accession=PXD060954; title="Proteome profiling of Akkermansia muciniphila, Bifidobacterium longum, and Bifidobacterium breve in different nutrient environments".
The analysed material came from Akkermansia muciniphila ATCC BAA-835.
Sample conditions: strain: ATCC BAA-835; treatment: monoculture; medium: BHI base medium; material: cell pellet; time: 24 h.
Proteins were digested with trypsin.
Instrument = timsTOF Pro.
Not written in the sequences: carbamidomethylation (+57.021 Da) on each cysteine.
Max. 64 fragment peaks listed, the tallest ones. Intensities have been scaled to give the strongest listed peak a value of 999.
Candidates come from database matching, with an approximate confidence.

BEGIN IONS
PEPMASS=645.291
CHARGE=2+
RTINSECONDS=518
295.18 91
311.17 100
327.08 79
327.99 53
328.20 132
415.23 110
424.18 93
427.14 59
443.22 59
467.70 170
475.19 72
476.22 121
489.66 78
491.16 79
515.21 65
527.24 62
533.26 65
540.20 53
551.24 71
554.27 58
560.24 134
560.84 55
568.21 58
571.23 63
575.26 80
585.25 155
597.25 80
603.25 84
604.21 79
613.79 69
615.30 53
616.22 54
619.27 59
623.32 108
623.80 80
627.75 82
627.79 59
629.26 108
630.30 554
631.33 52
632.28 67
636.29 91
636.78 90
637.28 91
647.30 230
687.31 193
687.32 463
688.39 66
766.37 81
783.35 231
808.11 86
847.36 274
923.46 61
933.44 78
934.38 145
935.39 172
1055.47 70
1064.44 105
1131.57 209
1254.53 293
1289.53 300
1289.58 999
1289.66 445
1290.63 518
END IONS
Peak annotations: 415.23 [a_6], 424.18 [y_8++], 443.22 [b_6], 467.70 [y_9++], 476.22 [y_4], 551.24 [y_12-H2O++], 560.24 [y_12++], 575.26 [a_7], 603.25 [b_7], 623.32 [y_7-CH4SO], 630.30 [y_6], 636.29 [precursor-H2O++], 636.78 [precursor-NH3++], 687.32 [y_7], 783.35 [y_8-CH4SO], 847.36 [y_8], 934.38 [y_9], 935.39 [y_9 iso1], 1055.47 [y_12-CH4SO], 1289.58 [precursor]
What it could be:
- GLGGASCGPGPM(+15.99)GR, 99%
Modifications: oxidation on M12
Elemental formula: C50H84N18O18S2
Calculated monoisotopic mass: 1288.5652 Da
Cleavages seen: 6 of 13
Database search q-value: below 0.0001
Taxon: Akkermansia muciniphila
Order not fixed by the main ion series: G1-L2, G3-A5, P9-G10, P11-R14